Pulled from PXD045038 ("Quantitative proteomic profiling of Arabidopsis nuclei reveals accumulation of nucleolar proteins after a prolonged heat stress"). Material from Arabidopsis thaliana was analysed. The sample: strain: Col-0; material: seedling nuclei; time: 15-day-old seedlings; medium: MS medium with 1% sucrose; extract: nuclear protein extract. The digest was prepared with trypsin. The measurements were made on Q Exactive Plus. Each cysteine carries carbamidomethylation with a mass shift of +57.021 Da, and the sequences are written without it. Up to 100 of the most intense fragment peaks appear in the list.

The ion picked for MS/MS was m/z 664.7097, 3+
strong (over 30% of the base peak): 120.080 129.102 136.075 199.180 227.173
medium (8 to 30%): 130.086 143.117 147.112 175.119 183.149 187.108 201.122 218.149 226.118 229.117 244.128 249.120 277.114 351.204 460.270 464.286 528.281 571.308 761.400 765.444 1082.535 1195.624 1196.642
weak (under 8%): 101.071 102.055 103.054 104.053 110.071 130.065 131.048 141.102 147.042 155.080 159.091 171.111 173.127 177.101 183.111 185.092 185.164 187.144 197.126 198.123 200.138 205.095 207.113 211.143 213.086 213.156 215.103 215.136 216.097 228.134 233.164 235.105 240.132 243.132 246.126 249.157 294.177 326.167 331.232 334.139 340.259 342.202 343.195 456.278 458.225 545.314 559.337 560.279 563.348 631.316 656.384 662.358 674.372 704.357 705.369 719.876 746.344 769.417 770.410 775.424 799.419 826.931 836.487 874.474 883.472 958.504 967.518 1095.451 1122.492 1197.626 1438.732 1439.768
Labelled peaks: 104.05 -> Imm-M | 120.08 -> Imm-F | 129.10 -> y1-H2O | 130.09 -> y1-NH3 | 143.12 -> internal LG-CO | 147.11 -> y1 | 171.11 -> internal LG | 173.13 -> internal TV-CO | 177.10 -> internal GF-CO | 183.11 -> internal TV-H2O | 185.16 -> internal VL-CO | 199.18 -> a2 | 201.12 -> internal TV | 205.10 -> internal GF | 213.16 -> internal VL | 227.17 -> b2 | 229.12 -> internal ID | 244.13 -> internal N[Deamidated]K | 294.18 -> y2 | 340.26 -> b3 | 342.20 -> internal LID | 343.20 -> internal VN[Deamidated]K | 351.20 -> y3 | 456.28 -> internal VN[Deamidated]KI | 464.29 -> y4 | 563.35 -> y5 | 662.36 -> y12++ | 719.88 -> y13++ | 765.44 -> y7 | 769.42 -> y14++ | 826.93 -> y15++ | 836.49 -> y8 | 874.47 -> y16-H2O++ | 883.47 -> y16++ | 967.52 -> y9 | 1082.54 -> y10 | 1195.62 -> y11 | 1438.73 -> y13
Ranking:
- ILIDVN[Deamidated]KIDMATTVLGFK (firm)
Modifications: deamidation on N6 | Molecular formula: C91H154N20O27S | Monoisotopic mass: 1991.1013 Da | Precursor mass error: +3.0 ppm | Bond coverage: 15 of 17 | Measured neutral mass: 1991.107 Da | Residues whose order the peaks leave open: none